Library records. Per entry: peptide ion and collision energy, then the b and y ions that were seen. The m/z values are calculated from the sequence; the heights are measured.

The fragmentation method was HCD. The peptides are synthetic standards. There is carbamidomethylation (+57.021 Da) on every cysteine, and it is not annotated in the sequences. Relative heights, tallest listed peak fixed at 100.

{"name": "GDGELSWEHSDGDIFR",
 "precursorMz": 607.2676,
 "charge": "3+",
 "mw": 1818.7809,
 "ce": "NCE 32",
 "masses": [173.056, 175.119, 230.077, 322.187, 359.120, 435.271, 473.723, 538.244, 550.298, 607.320, 631.283, 674.799, 722.347, 731.341, 809.379, 824.374, 946.438, 1075.480, 1261.560],
 "heights": [13, 13, 11, 4, 8, 13, 25, 9, 4, 100, 18, 46, 21, 31, 27, 17, 22, 10, 3],
 "assignment": ["b2", "y1", "b3", "y2", "b4", "y3", "y8(2+)", "y9(2+)", "y4", "y5", "y10(2+)", "y11(2+)", "y6", "y12(2+)", "y7", "y14(2+)", "y8", "y9", "y10"]}

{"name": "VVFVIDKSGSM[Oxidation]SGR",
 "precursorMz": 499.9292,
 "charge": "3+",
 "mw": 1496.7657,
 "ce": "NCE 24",
 "masses": [175.119, 199.144, 233.608, 277.124, 319.172, 346.213, 413.198, 445.281, 466.208, 470.711, 527.253, 553.240, 558.365, 576.788, 610.261, 650.322, 697.293, 699.856, 825.388, 940.415, 1053.499],
 "heights": [1, 20, 1, 1, 1, 6, 3, 2, 1, 7, 34, 1, 1, 22, 2, 100, 4, 6, 1, 1, 1],
 "assignment": ["y1", "b2", "y4(2+)", "y5(2+)", "y3", "b3", "y8(2+)", "b4", "y4", "y9(2+)", "y10(2+)", "y5", "b5", "y11(2+)", "y6", "y12(2+)", "y7", "y13(2+)", "y8", "y9", "y10"]}

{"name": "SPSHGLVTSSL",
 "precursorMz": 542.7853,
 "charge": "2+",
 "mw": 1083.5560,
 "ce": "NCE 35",
 "masses": [110.071, 132.102, 185.092, 219.134, 272.124, 290.148, 306.166, 339.682, 390.206, 409.183, 466.204, 579.289, 678.357, 779.405, 866.437, 953.469],
 "heights": [6, 71, 6, 100, 1, 1, 7, 5, 9, 16, 20, 60, 60, 16, 19, 12],
 "assignment": ["imm(H)", "y1", "b2", "y2", "b3", "b6(2+)", "y3", "b7(2+)", "b8(2+)", "b4", "b5", "b6", "b7", "b8", "b9", "b10"]}

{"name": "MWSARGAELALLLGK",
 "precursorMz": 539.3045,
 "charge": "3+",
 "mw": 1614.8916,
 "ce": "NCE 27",
 "masses": [147.113, 159.113, 204.134, 317.218, 318.127, 364.257, 380.682, 405.159, 430.302, 445.203, 492.808, 501.745, 537.263, 543.386, 570.859, 593.805, 606.377, 614.424, 649.893, 727.508, 742.933, 760.356, 856.550, 889.398, 984.609, 1002.483, 1073.520, 1186.604],
 "heights": [2, 1, 5, 4, 11, 1, 1, 1, 3, 3, 1, 2, 2, 4, 1, 2, 5, 5, 100, 2, 59, 1, 1, 3, 1, 1, 1, 1],
 "assignment": ["y1", "y3(2+)", "y2", "y3", "b2", "y7(2+)", "b7(2+)", "b3", "y4", "b8(2+)", "y10(2+)", "b9(2+)", "b10(2+)", "y5", "y11(2+)", "b11(2+)", "y12(2+)", "y6", "y13(2+)", "y7", "y14(2+)", "b7", "y8", "b8", "y10", "b9", "b10", "b11"]}

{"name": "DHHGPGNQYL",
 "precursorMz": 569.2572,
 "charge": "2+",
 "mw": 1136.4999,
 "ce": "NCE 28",
 "masses": [132.102, 253.093, 295.165, 358.149, 390.152, 422.178, 423.224, 447.173, 503.710, 511.744, 601.248, 691.341, 715.291, 748.362, 843.349, 885.421, 1006.413],
 "heights": [5, 8, 24, 9, 8, 100, 1, 5, 43, 2, 2, 3, 14, 3, 45, 3, 5],
 "assignment": ["y1", "b2", "y2", "b7(2+)", "b3", "b8(2+)", "y3", "b4", "b9(2+)", "y9(2+)", "b6", "y6", "b7", "y7", "b8", "y8", "b9"]}

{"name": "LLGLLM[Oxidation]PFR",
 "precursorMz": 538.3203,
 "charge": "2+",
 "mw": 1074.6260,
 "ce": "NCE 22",
 "masses": [175.119, 227.175, 283.641, 284.197, 322.187, 340.183, 396.725, 397.281, 419.240, 425.236, 481.778, 510.365, 566.276, 657.400, 679.360, 754.453, 792.444, 849.465, 901.522, 962.549],
 "heights": [2, 50, 1, 18, 1, 3, 2, 17, 22, 17, 21, 8, 25, 9, 40, 1, 5, 100, 1, 5],
 "assignment": ["y1", "b2", "y4(2+)", "b3", "y2", "y5(2+)", "y6(2+)", "b4", "y3", "y7(2+)", "y8(2+)", "b5", "y4", "b6", "y5", "b7", "y6", "y7", "b8", "y8"]}

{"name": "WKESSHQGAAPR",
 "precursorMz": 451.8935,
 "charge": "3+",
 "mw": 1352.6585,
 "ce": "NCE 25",
 "masses": [175.119, 272.172, 300.167, 315.182, 343.209, 368.696, 378.177, 412.212, 414.246, 442.206, 444.224, 455.728, 470.717, 471.267, 506.236, 520.249, 584.297, 599.326, 755.347],
 "heights": [2, 9, 3, 9, 2, 7, 6, 6, 7, 14, 3, 19, 3, 40, 2, 100, 55, 18, 8],
 "assignment": ["y1", "y2", "y6(2+)", "b2", "y3", "y7(2+)", "b6(2+)", "y8(2+)", "y4", "b7(2+)", "b3", "y9(2+)", "b8(2+)", "y5", "b9(2+)", "y10(2+)", "y11(2+)", "y6", "b6"]}

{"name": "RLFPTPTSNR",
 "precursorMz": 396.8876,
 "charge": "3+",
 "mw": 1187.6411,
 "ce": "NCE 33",
 "masses": [175.119, 270.192, 287.651, 289.162, 376.194, 417.261, 477.242, 574.294, 615.361],
 "heights": [29, 17, 9, 3, 12, 100, 28, 52, 7],
 "assignment": ["y1", "b2", "y5(2+)", "y2", "y3", "b3", "y4", "y5", "b5"]}

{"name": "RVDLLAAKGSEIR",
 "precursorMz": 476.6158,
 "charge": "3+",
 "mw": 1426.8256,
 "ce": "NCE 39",
 "masses": [175.119, 256.177, 288.203, 299.190, 334.708, 345.201, 371.204, 380.719, 416.238, 417.246, 462.785, 484.288, 504.278, 506.301, 561.299, 570.822, 597.372, 636.370, 668.409, 689.394, 739.446, 760.431, 831.468, 867.541, 944.552, 1172.663],
 "heights": [20, 2, 38, 1, 1, 9, 53, 2, 2, 3, 2, 61, 11, 1, 100, 1, 44, 1, 41, 27, 17, 20, 14, 1, 1, 1],
 "assignment": ["y1", "b2", "y2", "b5(2+)", "b6(2+)", "y6(2+)", "b3", "y7(2+)", "y8(2+)", "y3", "b9(2+)", "b4", "y4", "b10(2+)", "y5", "b11(2+)", "b5", "y12(2+)", "b6", "y6", "b7", "y7", "y8", "b8", "y9", "y11"]}

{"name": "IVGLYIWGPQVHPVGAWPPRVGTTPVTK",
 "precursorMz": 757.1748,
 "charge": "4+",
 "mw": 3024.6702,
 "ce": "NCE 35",
 "masses": [147.113, 213.160, 248.160, 270.181, 383.265, 444.282, 546.329, 576.840, 669.880, 708.729, 727.736, 733.909, 789.762, 831.970, 900.499, 919.506, 960.529, 1062.589, 1091.100, 1152.674, 1184.140, 1409.790, 1466.811, 1565.880, 1662.933, 1799.991],
 "heights": [41, 55, 56, 100, 10, 16, 7, 13, 5, 9, 23, 10, 13, 52, 25, 6, 4, 9, 8, 42, 13, 5, 10, 9, 30, 4],
 "assignment": ["y1", "b2", "y2", "b3", "b4", "y4", "b5", "y11(2+)", "y12(2+)", "y20(3+)", "y21(3+)", "y14(2+)", "y22(3+)", "y16(2+)", "y17(2+)", "y25(3+)", "b27(3+)", "y20(2+)", "y21(2+)", "y11", "y22(2+)", "y13", "y14", "y15", "y16", "y17"]}

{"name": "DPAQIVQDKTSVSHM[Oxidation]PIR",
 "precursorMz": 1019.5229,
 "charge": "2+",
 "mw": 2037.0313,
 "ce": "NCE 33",
 "masses": [175.119, 213.087, 284.124, 288.203, 385.256, 412.183, 525.267, 532.291, 624.335, 669.350, 707.859, 752.394, 756.382, 757.393, 813.935, 855.451, 867.421, 877.965, 913.483, 942.483, 962.009, 995.516, 1043.530, 1096.563, 1171.625, 1286.652, 1414.711, 1513.779, 1626.863],
 "heights": [17, 18, 36, 3, 27, 100, 58, 6, 22, 5, 3, 8, 16, 11, 5, 6, 5, 5, 7, 10, 28, 2, 14, 5, 14, 13, 14, 17, 6],
 "assignment": ["y1", "b2", "b3", "y2", "y3", "b4", "b5", "y4", "b6", "y5", "y12(2+)", "b7", "y6", "y13(2+)", "y14(2+)", "y7", "b8", "y15(2+)", "y16(2+)", "y8", "y17(2+)", "b9", "y9", "b10", "y10", "y11", "y12", "y13", "y14"]}

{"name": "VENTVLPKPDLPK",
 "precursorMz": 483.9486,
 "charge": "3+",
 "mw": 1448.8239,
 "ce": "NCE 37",
 "masses": [147.113, 229.118, 244.166, 343.161, 349.216, 357.250, 397.742, 444.209, 472.277, 503.818, 554.342, 569.329, 611.364, 675.885, 697.424, 794.477, 907.561, 1006.630, 1107.677],
 "heights": [13, 28, 75, 4, 1, 25, 17, 7, 3, 1, 2, 94, 3, 1, 12, 100, 36, 10, 4],
 "assignment": ["y1", "b2", "y2", "b3", "y6(2+)", "y3", "y7(2+)", "b4", "y4", "y9(2+)", "y10(2+)", "y5", "y11(2+)", "y12(2+)", "y6", "y7", "y8", "y9", "y10"]}

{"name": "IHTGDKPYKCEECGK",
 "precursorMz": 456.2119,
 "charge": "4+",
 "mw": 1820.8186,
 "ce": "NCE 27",
 "masses": [147.113, 204.134, 251.150, 352.198, 364.165, 390.835, 391.644, 490.883, 493.208, 524.246, 524.566, 537.223, 540.238, 559.245, 570.252, 585.750, 622.250, 649.797, 652.341, 735.821, 782.281, 910.376],
 "heights": [18, 9, 73, 8, 27, 62, 6, 10, 16, 22, 100, 23, 6, 6, 72, 93, 7, 13, 5, 8, 13, 10],
 "assignment": ["y1", "y2", "b2", "b3", "y3", "y9(3+)", "y6(2+)", "y12(3+)", "y4", "b5", "y13(3+)", "y8(2+)", "b13(3+)", "b14(3+)", "y14(3+)", "y9(2+)", "y5", "y10(2+)", "b6", "y12(2+)", "y6", "y7"]}